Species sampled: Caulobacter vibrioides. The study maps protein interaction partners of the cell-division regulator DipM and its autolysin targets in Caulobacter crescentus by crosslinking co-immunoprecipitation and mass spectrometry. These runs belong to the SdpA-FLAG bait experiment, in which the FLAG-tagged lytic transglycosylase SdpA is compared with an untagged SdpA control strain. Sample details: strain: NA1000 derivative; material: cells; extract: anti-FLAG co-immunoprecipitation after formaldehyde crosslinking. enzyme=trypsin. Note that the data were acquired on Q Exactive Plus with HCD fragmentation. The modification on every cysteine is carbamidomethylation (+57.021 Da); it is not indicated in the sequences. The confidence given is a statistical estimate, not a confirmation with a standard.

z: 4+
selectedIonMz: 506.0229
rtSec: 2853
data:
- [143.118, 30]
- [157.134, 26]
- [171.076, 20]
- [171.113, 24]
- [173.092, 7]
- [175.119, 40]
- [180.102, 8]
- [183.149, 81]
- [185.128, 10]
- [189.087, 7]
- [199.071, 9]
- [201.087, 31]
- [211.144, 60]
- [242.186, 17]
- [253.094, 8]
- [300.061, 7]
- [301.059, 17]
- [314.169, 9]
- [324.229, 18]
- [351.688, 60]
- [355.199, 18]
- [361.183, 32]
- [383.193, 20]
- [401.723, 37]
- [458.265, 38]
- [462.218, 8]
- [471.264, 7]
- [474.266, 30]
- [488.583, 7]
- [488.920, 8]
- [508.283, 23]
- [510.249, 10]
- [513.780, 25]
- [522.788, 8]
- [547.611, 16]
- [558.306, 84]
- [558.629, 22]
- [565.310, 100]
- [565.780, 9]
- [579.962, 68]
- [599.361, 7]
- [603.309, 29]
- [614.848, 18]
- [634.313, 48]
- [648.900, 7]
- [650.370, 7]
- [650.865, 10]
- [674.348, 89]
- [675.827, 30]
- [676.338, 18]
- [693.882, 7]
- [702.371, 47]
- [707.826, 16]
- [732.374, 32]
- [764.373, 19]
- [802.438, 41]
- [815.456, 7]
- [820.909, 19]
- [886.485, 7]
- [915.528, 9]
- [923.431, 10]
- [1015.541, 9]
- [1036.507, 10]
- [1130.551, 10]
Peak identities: 143.118 -> a2, 171.113 -> b2, 175.119 -> y1, 314.169 -> int(EAL), 324.229 -> int(IPL), 351.688 -> y6++, 471.264 -> int(PLLM(+15.99)), 508.283 -> y4, 547.611 -> y14+++, 565.310 -> y5, 565.780 -> y10++, 579.962 -> y15+++, 634.313 -> y11++, 675.827 -> y12-CH4SO++, 702.371 -> y6, 707.826 -> y12++, 732.374 -> y13-CH4SO++, 764.373 -> y13++, 815.456 -> y7, 820.909 -> y14++, 886.485 -> y8, 1015.541 -> y9, 1130.551 -> y10
Sequence: LGIPLLM(+15.99)HDEALHGYVAR
Chance of being right: 0.99
Mods: oxidation on M7; Calculated mass: 2020.0564 Da; Precursor error: +3.0 ppm; Cleavages seen: 14 of 17; From protein: beta-glucosidase (CCNA_03149, A0A0H3CBJ4); Position in protein: 152-169; Observed mass: 2020.062 Da
Likely also present: ESALAELKAELGER (3+, m/z 505.94): 361.183 -> y3, 474.266 -> y4, 603.309 -> y5, 674.348 -> y6, 802.438 -> y7, 915.528 -> y8